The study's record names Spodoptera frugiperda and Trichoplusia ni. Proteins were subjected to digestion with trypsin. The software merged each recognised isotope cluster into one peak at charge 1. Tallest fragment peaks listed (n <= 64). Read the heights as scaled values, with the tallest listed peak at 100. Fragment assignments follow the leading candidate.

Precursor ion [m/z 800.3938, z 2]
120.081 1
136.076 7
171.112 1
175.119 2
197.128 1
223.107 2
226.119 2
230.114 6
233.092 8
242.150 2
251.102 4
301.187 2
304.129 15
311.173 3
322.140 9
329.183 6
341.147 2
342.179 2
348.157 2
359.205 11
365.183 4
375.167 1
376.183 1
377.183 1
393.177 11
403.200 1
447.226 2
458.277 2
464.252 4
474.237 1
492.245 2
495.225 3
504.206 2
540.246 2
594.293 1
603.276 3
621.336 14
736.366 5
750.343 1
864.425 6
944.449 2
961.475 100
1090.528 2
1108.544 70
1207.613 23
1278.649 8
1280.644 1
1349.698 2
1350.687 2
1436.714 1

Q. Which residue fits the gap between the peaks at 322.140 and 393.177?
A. The separation is 71.037, consistent with alanine (A) at residue mass 71.037.

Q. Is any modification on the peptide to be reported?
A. No, none to report.

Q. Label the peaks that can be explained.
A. [(175.12, "y1"), (359.21, "y3"), (458.28, "y4"), (621.34, "y5"), (961.48, "y8"), (1108.54, "y9"), (1207.61, "y10"), (1278.65, "y11"), (1349.70, "y12"), (1436.71, "y13"), (251.10, "b2"), (322.14, "b3"), (393.18, "b4"), (492.25, "b5"), (736.37, "b7"), (864.43, "b8"), (342.18, "y3-NH3"), (944.45, "y8-NH3"), (1090.53, "y9-H2O"), (233.09, "b2-H2O"), (304.13, "b3-H2O"), (375.17, "b4-H2O"), (474.24, "b5-H2O"), (223.11, "a2"), (365.18, "a4"), (464.25, "a5"), (171.11, "AV internal"), (197.13, "VP internal"), (226.12, "PQ internal"), (230.11, "SAA internal"), (242.15, "AAV internal"), (329.18, "SAAV internal"), (341.15, "PQD internal"), (447.23, "YVPS internal"), (504.21, "PQDY internal"), (603.28, "PQDYV internal"), (120.08, "Imm-F"), (136.08, "Imm-Y")]

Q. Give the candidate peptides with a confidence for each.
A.
- YSAAVFPQDYVPSR [99%]

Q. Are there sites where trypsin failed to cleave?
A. No.

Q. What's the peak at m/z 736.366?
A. Ion: b7. m/z: 736.366. Corresponds to the first 7 residues (YSAAVFP), charge 1+.

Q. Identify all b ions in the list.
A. b2, b3, b4, b5, b7 and b8.

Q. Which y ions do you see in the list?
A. y1, y3, y4, y5, y8, y9, y10, y11, y12 and y13.